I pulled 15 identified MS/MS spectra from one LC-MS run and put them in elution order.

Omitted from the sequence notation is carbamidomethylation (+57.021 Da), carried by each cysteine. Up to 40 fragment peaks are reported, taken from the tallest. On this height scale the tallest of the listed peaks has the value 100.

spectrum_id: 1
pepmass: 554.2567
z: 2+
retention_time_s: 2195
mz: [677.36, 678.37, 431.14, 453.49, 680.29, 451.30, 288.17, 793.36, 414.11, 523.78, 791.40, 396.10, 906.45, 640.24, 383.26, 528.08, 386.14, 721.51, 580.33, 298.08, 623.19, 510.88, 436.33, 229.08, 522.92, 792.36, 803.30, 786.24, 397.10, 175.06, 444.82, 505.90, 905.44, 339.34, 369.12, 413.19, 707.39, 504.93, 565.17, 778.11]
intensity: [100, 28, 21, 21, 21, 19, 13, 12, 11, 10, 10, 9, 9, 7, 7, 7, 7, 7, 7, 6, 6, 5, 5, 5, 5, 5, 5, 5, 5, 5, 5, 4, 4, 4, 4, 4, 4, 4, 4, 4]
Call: SDNNPEYLR
Match probability: 99%
PTMs: none; Molecular formula: C46H70N14O18; Monoisotopic mass: 1106.4993 Da; Observed mass: 1106.499 Da; Order not shown by the fragments: L8-R9
Assigned peaks:
288.17 y2
339.34 y5 2+
396.10 y6 2+
413.19 b4-H2O
414.11 b4-NH3
431.14 b4
451.30 y3
453.49 y7 2+
510.88 y8 2+
528.08 b5
580.33 y4
640.24 b6-NH3
677.36 y5
678.37 y5 isotope
791.40 y6
803.30 b7-NH3

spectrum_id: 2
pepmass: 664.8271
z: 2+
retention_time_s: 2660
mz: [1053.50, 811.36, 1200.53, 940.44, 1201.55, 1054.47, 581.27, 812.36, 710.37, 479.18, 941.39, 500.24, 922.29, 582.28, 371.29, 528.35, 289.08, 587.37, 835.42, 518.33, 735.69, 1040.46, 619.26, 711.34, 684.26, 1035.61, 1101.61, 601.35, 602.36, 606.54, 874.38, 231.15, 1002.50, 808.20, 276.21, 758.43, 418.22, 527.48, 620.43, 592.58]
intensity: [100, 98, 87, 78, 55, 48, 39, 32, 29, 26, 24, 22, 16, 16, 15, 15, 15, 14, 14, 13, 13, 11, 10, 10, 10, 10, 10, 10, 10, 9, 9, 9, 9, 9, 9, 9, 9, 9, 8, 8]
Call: KFLETEYEGGR
Match probability: 99%
PTMs: none; Molecular formula: C59H89N15O20; Monoisotopic mass: 1327.6408 Da; Observed mass: 1327.640 Da; Order not shown by the fragments: G9-R11
Assigned peaks:
276.21 b2
289.08 y3
371.29 b3-H2O
418.22 y4
500.24 b4-H2O
518.33 b4
527.48 y9 2+
581.27 y5
582.28 y5 isotope
601.35 b5-H2O
619.26 b5
710.37 y6
711.34 y6 isotope
811.36 y7
812.36 y7 isotope
940.44 y8
941.39 y8 isotope
1040.46 b8
1053.50 y9
1054.47 y9 isotope
1200.53 y10
1201.55 y10 isotope

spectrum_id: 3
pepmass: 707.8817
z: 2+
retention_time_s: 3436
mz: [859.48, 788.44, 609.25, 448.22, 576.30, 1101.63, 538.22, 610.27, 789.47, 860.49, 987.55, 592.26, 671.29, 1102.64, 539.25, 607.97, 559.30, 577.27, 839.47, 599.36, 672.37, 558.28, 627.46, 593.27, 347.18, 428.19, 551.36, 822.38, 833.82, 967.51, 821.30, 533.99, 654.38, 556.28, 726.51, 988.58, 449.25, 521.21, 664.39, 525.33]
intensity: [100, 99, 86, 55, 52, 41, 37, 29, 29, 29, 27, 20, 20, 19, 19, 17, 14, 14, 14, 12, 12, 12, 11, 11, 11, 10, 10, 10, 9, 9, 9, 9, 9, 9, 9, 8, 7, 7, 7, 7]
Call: EAINQAVLQTAEK
Match probability: 99%
PTMs: none; Molecular formula: C60H103N17O22; Monoisotopic mass: 1413.7464 Da; Observed mass: 1413.749 Da; Order not shown by the fragments: E1-A2, A11-K13
Assigned peaks:
347.18 y3
428.19 b4
448.22 y4
449.25 y4 isotope
538.22 b5-H2O
551.36 y10 2+
556.28 b5
558.28 y5-H2O
559.30 y5-NH3
576.30 y5
577.27 y5 isotope
607.97 y11 2+
609.25 b6-H2O
726.51 b7
788.44 y7
789.47 y7 isotope
822.38 b8-NH3
839.47 b8
859.48 y8
860.49 y8 isotope
967.51 b9
987.55 y9
988.58 y9 isotope
1101.63 y10
1102.64 y10 isotope

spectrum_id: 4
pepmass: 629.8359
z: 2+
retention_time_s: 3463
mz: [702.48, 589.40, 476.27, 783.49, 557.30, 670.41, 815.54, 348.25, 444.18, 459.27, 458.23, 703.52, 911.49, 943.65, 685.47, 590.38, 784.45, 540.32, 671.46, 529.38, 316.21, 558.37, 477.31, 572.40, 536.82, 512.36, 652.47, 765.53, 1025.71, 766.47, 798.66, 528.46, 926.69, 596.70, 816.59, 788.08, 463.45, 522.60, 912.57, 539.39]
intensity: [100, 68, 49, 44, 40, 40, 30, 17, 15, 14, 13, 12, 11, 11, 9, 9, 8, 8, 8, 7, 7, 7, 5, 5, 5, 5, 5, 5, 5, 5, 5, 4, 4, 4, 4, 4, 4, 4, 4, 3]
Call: DAEQILIQNSK
Match probability: 99%
PTMs: none; Molecular formula: C53H91N15O20; Monoisotopic mass: 1257.6565 Da; Observed mass: 1257.657 Da; Order not shown by the fragments: D1-A2, S10-K11
Assigned peaks:
316.21 b3
348.25 y3
444.18 b4
458.23 y4-H2O
459.27 y4-NH3
476.27 y4
477.31 y4 isotope
529.38 a5
536.82 y9 2+
539.39 b5-H2O
540.32 b5-NH3
557.30 b5
558.37 b5 isotope
589.40 y5
590.38 y5 isotope
652.47 b6-H2O
670.41 b6
671.46 b6 isotope
685.47 y6-NH3
702.48 y6
703.52 y6 isotope
765.53 b7-H2O
783.49 b7
784.45 b7 isotope
815.54 y7
816.59 y7 isotope
911.49 b8
912.57 b8 isotope
926.69 y8-NH3
943.65 y8
1025.71 b9

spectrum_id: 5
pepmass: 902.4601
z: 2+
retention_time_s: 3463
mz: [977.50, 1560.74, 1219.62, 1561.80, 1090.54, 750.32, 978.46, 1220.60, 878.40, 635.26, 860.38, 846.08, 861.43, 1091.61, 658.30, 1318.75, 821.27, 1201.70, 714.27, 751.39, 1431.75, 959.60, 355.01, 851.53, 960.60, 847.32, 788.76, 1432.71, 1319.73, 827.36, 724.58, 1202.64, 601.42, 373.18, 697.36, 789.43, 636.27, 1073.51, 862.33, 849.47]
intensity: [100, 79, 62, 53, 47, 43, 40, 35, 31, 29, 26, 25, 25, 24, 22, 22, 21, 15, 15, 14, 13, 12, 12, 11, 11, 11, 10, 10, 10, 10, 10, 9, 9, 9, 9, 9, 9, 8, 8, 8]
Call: LNEEVEIVGYREEPK
Match probability: 99%
PTMs: none; Molecular formula: C79H126N20O28; Monoisotopic mass: 1802.9050 Da; Observed mass: 1802.906 Da; Order not shown by the fragments: N2-E3, R11-E12, P14-K15
Assigned peaks:
373.18 y3
601.42 y10-H2O 2+
658.30 y5
697.36 b6-NH3
714.27 b6
724.58 y12 2+
821.27 y6
827.36 b7
846.08 y14 2+
860.38 y7-H2O
878.40 y7
977.50 y8
978.46 y8 isotope
1073.51 y9-NH3
1090.54 y9
1091.61 y9 isotope
1201.70 y10-H2O
1202.64 y10-H2O isotope
1219.62 y10
1220.60 y10 isotope
1318.75 y11
1319.73 y11 isotope
1431.75 b12
1432.71 b12 isotope
1560.74 b13
1561.80 b13 isotope

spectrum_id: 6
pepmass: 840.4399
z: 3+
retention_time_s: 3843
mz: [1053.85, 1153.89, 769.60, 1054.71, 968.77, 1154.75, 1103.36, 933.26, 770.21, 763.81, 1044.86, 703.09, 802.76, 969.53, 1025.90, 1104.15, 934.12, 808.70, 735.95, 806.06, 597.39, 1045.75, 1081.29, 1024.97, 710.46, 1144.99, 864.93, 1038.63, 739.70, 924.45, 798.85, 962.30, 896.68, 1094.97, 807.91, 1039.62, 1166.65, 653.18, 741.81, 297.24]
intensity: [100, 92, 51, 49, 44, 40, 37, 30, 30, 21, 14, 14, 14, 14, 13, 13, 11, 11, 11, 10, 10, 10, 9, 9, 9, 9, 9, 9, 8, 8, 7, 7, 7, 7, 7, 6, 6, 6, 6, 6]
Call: NVTVGIAHIHSSHQNTIISFTDK
Match probability: 99%
PTMs: none; Molecular formula: C110H175N33O35; Monoisotopic mass: 2518.2928 Da; Observed mass: 2518.298 Da; Order not shown by the fragments: S11-H13, T16-I17, S19-K23
Assigned peaks:
297.24 b3-H2O
597.39 y5
703.09 y19 3+
710.46 y6
735.95 y20 3+
739.70 y13 2+
741.81 b14 2+
769.60 y21 3+
802.76 y22 3+
807.91 y14 2+
864.93 y15 2+
896.68 b17-H2O 2+
924.45 y8
933.26 y16 2+
962.30 b18 2+
968.77 y17 2+
1024.97 y18 2+
1038.63 y9
1039.62 y9 isotope
1053.85 y19 2+
1103.36 y20 2+
1153.89 y21 2+
1166.65 y10

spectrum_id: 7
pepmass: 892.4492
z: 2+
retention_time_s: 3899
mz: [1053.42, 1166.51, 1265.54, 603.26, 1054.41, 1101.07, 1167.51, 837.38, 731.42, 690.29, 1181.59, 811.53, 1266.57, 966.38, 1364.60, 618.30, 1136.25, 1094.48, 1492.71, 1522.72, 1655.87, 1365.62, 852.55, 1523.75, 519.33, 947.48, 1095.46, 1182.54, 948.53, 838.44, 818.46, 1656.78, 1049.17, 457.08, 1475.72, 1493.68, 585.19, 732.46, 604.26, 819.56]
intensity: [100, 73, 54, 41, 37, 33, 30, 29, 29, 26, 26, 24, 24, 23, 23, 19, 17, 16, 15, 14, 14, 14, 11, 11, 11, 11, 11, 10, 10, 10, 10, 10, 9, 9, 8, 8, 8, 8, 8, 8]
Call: KYQVVISEFSPEDDK
Match probability: 90%
PTMs: none; Molecular formula: C80H122N18O28; Monoisotopic mass: 1782.8676 Da; Observed mass: 1782.884 Da; Order not shown by the fragments: P11-D13, D14-K15
Assigned peaks:
519.33 b4
585.19 y5-H2O
603.26 y5
604.26 y5 isotope
618.30 b5
690.29 y6
731.42 b6
732.46 b6 isotope
818.46 b7
837.38 y7
838.44 y7 isotope
947.48 b8
966.38 y8
1053.42 y9
1054.41 y9 isotope
1094.48 b9
1095.46 b9 isotope
1166.51 y10
1167.51 y10 isotope
1181.59 b10
1182.54 b10 isotope
1265.54 y11
1266.57 y11 isotope
1364.60 y12
1365.62 y12 isotope
1475.72 y13-NH3
1492.71 y13
1493.68 y13 isotope
1522.72 b13
1523.75 b13 isotope
1655.87 y14
1656.78 y14 isotope

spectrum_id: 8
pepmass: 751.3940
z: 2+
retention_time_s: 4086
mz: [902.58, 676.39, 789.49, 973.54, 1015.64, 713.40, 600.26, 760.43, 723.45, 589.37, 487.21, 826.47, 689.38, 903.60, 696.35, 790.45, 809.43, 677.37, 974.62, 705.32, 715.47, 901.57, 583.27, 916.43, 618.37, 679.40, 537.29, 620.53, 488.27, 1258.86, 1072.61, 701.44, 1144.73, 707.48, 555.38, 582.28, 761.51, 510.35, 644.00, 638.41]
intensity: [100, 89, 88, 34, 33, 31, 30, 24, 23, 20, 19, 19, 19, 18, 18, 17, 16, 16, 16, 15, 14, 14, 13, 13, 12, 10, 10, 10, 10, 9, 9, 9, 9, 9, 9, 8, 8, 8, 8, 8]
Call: NENEIIISTDVVR
Match probability: 99%
PTMs: none; Molecular formula: C63H108N18O24; Monoisotopic mass: 1500.7784 Da; Observed mass: 1500.773 Da; Order not shown by the fragments: N1-E2, D10-R13
Assigned peaks:
487.21 b4
488.27 y4
582.28 b5-H2O
583.27 b5-NH3
589.37 y5
600.26 b5
676.39 y6
677.37 y6 isotope
696.35 b6-NH3
713.40 b6
789.49 y7
790.45 y7 isotope
809.43 b7-NH3
826.47 b7
902.58 y8
903.60 y8 isotope
1015.64 y9
1144.73 y10
1258.86 y11

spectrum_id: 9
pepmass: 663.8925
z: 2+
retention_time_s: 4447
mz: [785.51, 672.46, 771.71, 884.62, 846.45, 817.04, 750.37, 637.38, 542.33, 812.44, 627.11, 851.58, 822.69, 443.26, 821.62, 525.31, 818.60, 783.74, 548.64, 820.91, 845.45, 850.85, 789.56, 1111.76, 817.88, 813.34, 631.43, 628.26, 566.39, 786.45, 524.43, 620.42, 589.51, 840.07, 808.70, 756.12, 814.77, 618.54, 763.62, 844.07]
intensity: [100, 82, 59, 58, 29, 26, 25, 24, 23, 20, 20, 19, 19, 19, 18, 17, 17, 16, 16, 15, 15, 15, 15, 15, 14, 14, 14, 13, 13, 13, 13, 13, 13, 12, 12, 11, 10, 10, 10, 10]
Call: SQNLVIPTIVSR
Match probability: 90%
PTMs: none; Molecular formula: C58H103N17O18; Monoisotopic mass: 1325.7667 Da; Observed mass: 1325.770 Da; Order not shown by the fragments: N3-L4, P7-R12
Assigned peaks:
443.26 b4
525.31 b5-NH3
542.33 b5
620.42 y11 2+
637.38 b6-H2O
672.46 y6
785.51 y7
786.45 y7 isotope
884.62 y8
1111.76 y10

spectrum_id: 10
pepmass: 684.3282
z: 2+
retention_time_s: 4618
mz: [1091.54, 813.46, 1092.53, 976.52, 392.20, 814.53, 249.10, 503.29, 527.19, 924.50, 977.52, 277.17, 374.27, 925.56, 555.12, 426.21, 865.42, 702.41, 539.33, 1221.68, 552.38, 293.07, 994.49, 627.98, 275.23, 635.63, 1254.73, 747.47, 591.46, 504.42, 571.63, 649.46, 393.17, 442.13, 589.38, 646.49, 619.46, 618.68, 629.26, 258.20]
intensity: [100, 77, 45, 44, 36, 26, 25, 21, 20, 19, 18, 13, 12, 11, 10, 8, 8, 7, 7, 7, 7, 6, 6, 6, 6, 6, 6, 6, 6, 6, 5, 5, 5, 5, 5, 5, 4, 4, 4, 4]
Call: LYDYFYEVQK
Match probability: 99%
PTMs: none; Molecular formula: C67H90N12O19; Monoisotopic mass: 1366.6445 Da; Observed mass: 1366.642 Da; Order not shown by the fragments: none
Assigned peaks:
249.10 a2
258.20 y2-NH3
275.23 y2
277.17 b2
374.27 y3
392.20 b3
393.17 b3 isotope
503.29 y4
504.42 y4 isotope
527.19 a4
555.12 b4
627.98 y9 2+
649.46 y5-NH3
702.41 b5
813.46 y6
814.53 y6 isotope
865.42 b6
976.52 y7
977.52 y7 isotope
994.49 b7
1091.54 y8
1092.53 y8 isotope
1221.68 b9
1254.73 y9

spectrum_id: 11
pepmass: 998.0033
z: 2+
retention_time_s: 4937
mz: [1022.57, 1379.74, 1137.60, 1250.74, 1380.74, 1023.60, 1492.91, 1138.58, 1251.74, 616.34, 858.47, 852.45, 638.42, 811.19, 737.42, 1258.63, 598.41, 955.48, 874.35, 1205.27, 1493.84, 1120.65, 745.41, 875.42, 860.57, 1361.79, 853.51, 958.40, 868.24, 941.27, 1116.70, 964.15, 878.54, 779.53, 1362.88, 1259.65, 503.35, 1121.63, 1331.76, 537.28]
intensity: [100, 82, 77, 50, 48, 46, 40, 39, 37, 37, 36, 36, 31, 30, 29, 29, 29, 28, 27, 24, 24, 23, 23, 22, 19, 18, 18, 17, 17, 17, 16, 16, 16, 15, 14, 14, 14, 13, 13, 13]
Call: TSADKIEIDGIDVTNFEK
Match probability: 99%
PTMs: none; Molecular formula: C86H139N21O33; Monoisotopic mass: 1993.9844 Da; Observed mass: 1993.992 Da; Order not shown by the fragments: T1-D4, G10-I11, N15-F16, E17-K18
Assigned peaks:
503.35 b5
537.28 y4
598.41 b6-H2O
616.34 b6
638.42 y5
737.42 y6
745.41 b7
811.19 y14 2+
852.45 y7
853.51 y7 isotope
858.47 b8
860.57 b16 2+
955.48 b9-H2O
1022.57 y9
1023.60 y9 isotope
1120.65 y10-NH3
1121.63 y10-NH3 isotope
1137.60 y10
1138.58 y10 isotope
1250.74 y11
1251.74 y11 isotope
1258.63 b12
1259.65 b12 isotope
1361.79 y12-H2O
1362.88 y12-H2O isotope
1379.74 y12
1380.74 y12 isotope
1492.91 y13
1493.84 y13 isotope

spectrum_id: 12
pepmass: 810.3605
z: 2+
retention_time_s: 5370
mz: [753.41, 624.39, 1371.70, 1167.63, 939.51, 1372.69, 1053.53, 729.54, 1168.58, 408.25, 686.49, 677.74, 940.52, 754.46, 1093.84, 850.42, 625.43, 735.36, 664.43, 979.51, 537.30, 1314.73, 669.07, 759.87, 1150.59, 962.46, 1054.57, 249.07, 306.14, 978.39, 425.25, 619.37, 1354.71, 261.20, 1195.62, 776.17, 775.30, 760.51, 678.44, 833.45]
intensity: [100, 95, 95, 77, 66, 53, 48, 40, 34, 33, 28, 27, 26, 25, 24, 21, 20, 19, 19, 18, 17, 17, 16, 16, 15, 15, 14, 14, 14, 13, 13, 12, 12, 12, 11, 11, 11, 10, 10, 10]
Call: TFGFNNWESEFNK
Match probability: 99%
PTMs: none; Molecular formula: C75H98N18O23; Monoisotopic mass: 1618.7052 Da; Observed mass: 1618.706 Da; Order not shown by the fragments: N12-K13
Assigned peaks:
249.07 b2
261.20 y2
306.14 b3
408.25 y3
425.25 a4
537.30 y4
624.39 y5
625.43 y5 isotope
664.43 b6-NH3
686.49 y11 2+
735.36 y6-H2O
753.41 y6
754.46 y6 isotope
759.87 y12 2+
850.42 b7-NH3
939.51 y7
940.52 y7 isotope
978.39 b8-H2O
979.51 b8-NH3
1053.53 y8
1054.57 y8 isotope
1150.59 y9-NH3
1167.63 y9
1168.58 y9 isotope
1195.62 b10-NH3
1314.73 y10
1354.71 y11-NH3
1371.70 y11
1372.69 y11 isotope

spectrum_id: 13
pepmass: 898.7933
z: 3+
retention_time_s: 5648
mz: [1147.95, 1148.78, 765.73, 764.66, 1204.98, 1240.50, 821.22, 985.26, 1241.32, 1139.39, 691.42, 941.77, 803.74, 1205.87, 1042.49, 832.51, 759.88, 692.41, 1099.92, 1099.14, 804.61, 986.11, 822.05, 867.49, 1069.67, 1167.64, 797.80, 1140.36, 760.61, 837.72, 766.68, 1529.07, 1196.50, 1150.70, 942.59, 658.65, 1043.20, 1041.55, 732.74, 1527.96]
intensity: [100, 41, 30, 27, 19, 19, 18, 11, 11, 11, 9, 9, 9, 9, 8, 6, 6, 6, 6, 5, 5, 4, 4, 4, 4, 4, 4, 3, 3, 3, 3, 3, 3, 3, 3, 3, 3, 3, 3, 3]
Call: SQANPNNSLQLPDVFHQLPQFATK
Match probability: 99%
PTMs: none; Molecular formula: C120H184N34O37; Monoisotopic mass: 2693.3562 Da; Observed mass: 2693.358 Da; Order not shown by the fragments: S1-Q2, L9-Q10, P12-D13, V14-F15, H16-L18, P19-K24
Assigned peaks:
658.65 y11 2+
691.42 y6
764.66 y13 2+
765.73 y20 3+
803.74 y21 3+
821.22 y14 2+
941.77 y16 2+
985.26 y17 2+
1069.67 y9
1099.14 y19 2+
1147.95 y20 2+
1150.70 b11-NH3
1167.64 b11
1204.98 y21 2+
1240.50 y22 2+
1527.96 y13
1529.07 y13 isotope

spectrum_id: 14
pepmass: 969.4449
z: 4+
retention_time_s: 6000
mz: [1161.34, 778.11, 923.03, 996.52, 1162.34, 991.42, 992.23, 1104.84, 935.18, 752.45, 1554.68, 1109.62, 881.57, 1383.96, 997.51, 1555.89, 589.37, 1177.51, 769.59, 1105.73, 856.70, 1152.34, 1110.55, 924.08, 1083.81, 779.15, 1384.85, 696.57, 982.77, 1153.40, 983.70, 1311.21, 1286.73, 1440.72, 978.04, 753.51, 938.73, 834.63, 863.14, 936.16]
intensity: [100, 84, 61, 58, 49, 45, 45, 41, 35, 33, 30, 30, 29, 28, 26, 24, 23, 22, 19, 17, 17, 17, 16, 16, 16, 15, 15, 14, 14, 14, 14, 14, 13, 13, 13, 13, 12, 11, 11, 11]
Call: NDQENQEGEEIKDPLELPEIPSNFIDEYNQDGR
Match probability: 90%
PTMs: none; Molecular formula: C164H248N44O65; Monoisotopic mass: 3873.7453 Da; Observed mass: 3873.750 Da; Order not shown by the fragments: N1-E16, P18-E19, P21-F24, N29-R33
Assigned peaks:
589.37 y5
752.45 y6
753.51 y6 isotope
778.11 y13 2+
834.63 y14 2+
881.57 y7
935.18 b16 2+
938.73 y16-H2O 2+ or y24-H2O 3+
982.77 b17-H2O 2+
991.42 b17 2+
996.52 y8
997.51 y8 isotope
1104.84 b19 2+
1109.62 y9
1110.55 y9 isotope
1152.34 b20-H2O 2+
1161.34 b20 2+
1383.96 b24 2+
1554.68 y13

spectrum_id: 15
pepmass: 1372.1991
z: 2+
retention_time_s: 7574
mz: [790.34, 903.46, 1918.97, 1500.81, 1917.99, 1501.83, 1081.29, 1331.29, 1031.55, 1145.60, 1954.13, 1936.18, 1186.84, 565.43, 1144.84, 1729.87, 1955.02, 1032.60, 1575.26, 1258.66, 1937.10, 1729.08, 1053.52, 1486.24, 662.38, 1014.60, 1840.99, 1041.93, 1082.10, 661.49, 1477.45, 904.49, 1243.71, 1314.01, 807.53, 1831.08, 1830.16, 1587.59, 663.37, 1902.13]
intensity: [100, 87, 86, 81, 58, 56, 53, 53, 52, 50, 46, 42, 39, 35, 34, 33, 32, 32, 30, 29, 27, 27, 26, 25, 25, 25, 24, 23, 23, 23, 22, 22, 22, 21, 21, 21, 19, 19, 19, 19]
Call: EGVSPIPSFTDILNELQIGATDSDPK
Match probability: 90%
PTMs: none; Molecular formula: C120H191N29O44; Monoisotopic mass: 2742.3600 Da; Observed mass: 2742.384 Da; Order not shown by the fragments: E1-I6, P7-F9, L13-E15, G19-K26
Assigned peaks:
565.43 b6-H2O
662.38 y6 or b7-H2O
790.34 y8
807.53 y15 2+
903.46 y9
904.49 y9 isotope
1014.60 y10-NH3
1031.55 y10
1032.60 y10 isotope
1081.29 y20 2+
1144.84 y11
1243.71 b12
1500.81 y14
1501.83 y14 isotope
1729.08 y16
1830.16 y17
1831.08 y17 isotope
1840.99 b17
1954.13 b18
1955.02 b18 isotope

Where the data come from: The study covers Mesomycoplasma hyopneumoniae 232 and Mycoplasma feriruminatoris. Recorded for this sample: strain: 232; material: cells; medium: Hayflick medium without glucose with 0.5% sodium pyruvate; time: 48 h growth. Peptides were generated by digestion with trypsin. Instrument: LTQ Orbitrap Velos, CID. Fragment masses are of low resolution, good to about 0.5 m/z.